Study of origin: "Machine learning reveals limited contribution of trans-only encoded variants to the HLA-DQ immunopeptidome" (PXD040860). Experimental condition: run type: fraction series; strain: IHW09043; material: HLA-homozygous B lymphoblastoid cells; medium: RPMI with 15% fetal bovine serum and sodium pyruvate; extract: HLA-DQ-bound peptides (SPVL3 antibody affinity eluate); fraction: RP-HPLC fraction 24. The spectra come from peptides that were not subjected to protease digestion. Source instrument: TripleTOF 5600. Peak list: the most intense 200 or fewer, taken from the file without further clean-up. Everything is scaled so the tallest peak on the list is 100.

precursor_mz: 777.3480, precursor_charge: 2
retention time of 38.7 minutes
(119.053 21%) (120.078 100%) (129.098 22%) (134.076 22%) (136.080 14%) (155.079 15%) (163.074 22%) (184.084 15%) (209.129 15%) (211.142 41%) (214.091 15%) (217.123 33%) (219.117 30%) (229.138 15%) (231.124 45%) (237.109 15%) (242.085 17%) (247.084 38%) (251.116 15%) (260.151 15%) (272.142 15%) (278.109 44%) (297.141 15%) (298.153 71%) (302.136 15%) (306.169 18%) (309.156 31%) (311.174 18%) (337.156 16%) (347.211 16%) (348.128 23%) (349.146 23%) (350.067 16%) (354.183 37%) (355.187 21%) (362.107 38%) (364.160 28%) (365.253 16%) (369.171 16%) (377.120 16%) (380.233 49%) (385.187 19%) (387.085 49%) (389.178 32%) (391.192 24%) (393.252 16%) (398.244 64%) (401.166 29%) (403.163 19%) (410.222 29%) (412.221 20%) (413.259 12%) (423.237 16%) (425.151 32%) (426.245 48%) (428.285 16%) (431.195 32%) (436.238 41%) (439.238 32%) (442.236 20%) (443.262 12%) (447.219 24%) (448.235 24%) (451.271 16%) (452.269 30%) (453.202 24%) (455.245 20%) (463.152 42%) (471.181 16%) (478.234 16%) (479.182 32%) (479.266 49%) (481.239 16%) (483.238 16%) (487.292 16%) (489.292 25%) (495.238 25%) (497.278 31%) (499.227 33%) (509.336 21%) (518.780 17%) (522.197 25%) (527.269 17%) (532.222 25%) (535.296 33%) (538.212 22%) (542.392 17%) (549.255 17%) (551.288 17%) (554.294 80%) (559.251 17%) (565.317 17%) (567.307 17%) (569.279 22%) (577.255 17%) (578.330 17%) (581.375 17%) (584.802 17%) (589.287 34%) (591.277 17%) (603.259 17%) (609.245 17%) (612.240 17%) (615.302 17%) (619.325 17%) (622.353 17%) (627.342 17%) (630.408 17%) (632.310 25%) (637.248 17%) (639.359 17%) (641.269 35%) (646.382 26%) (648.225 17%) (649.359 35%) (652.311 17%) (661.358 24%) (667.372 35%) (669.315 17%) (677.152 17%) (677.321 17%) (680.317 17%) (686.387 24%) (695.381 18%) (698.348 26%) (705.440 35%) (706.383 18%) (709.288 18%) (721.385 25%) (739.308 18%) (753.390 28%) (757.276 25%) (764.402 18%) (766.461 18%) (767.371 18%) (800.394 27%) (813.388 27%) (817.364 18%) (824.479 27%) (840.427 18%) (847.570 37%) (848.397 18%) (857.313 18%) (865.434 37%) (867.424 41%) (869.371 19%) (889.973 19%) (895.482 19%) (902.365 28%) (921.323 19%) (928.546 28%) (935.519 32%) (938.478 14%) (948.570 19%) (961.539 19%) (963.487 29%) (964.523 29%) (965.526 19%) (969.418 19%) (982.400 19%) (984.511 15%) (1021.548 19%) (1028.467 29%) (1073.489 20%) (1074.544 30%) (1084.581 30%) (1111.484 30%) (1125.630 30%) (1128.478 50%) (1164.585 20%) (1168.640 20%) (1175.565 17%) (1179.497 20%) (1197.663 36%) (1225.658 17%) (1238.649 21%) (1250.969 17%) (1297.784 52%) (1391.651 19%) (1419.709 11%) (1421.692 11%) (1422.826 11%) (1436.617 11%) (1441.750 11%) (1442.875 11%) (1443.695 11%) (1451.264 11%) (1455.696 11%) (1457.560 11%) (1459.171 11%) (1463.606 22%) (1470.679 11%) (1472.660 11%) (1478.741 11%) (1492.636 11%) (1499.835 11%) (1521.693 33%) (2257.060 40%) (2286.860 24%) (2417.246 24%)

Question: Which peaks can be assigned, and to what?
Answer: 163.07 y2+; 278.11 y3+; 425.15 y4+; 641.27 y6+; 1128.48 y11+; 426.25 b5+; 497.28 b6+; 554.29 b7+; 667.37 b8+; 1028.47 b11+; 1391.65 b14+; 982.40 y9-H2O+; 479.27 b6-H2O+; 649.36 b8-H2O+; 764.40 b9-H2O+; 1111.48 b12-H2O+; 398.24 a5+; 120.08 F immonium

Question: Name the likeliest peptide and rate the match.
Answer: AGSPLAGLDMDTFDSG - near certain, 99%

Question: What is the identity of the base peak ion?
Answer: At m/z 120.078: F immonium, corresponding to the immonium ion of phenylalanine.

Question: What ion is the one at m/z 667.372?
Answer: m/z 667.372 is assigned as b8+, that is, the first 8 residues (AGSPLAGL), charge 1+.

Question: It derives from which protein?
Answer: Interleukin-21 receptor (IL21R, Q9HBE5), residues 478 to 493.

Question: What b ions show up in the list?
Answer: b5, b6, b7, b8, b11 and b14.